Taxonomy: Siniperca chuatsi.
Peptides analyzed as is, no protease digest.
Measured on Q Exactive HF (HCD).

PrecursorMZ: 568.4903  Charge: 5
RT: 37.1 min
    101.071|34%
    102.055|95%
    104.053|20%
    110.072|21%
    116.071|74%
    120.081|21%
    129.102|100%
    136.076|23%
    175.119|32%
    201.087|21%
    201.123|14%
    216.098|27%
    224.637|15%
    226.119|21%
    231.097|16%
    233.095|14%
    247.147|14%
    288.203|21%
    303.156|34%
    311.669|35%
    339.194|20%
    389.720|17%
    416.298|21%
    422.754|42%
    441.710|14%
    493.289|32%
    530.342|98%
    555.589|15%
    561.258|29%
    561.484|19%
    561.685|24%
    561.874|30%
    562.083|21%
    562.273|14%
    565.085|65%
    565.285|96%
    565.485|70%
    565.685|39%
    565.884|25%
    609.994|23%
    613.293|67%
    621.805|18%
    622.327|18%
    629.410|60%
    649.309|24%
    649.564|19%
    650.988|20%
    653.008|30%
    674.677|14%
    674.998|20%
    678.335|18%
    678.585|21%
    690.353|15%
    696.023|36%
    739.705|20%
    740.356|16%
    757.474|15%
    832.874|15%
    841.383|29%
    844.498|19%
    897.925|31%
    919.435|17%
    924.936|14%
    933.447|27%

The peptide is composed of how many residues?
The peptide has 24 residues.

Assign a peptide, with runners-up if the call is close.
KVQHEMEEAQERADIAESQVNKLR
Conf.: confident
Next best: nothing close

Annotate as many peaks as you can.
101.071 is immonium Q, 102.055 is immonium E, 104.053 is immonium M, 110.072 is immonium H, 175.119 is y1+, 201.087 is int EA, 216.098 is int SQ, 247.147 is b4++, 288.203 is y2+, 303.156 is b5-NH3++, 311.669 is b5++, 416.298 is y3+, 422.754 is y7++, 441.710 is b7++, 493.289 is b4+, 530.342 is y4+, 561.258 is b14+++, 565.085 is prec-NH3^5, 565.285 is prec-NH3^5 iso1, 565.485 is prec-NH3^5 iso2, 565.685 is prec-NH3^5 iso3, 609.994 is y16+++, 622.327 is b5+, 629.410 is y5+, 653.008 is y17+++, 696.023 is y18+++, 739.705 is y19+++, 757.474 is y6+, 832.874 is b14-NH3++, 841.383 is b14++, 844.498 is y7+, 897.925 is b15++, 924.936 is b16-NH3++, 933.447 is b16++

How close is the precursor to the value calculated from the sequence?
The computed m/z is 568.4891; the error is therefore +2.2 ppm.

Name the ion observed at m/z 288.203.
The annotation at m/z 288.203 is y2+, which stands for the last 2 residues (LR), charge 1+.

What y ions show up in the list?
y1, y2, y3, y4, y5, y6, y7, y16, y17, y18 and y19.

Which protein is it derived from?
Fast skeletal muscle myosin heavy chain isoform 2 (G0YU49), residues 1901 to 1924 (shared; other genes: 3).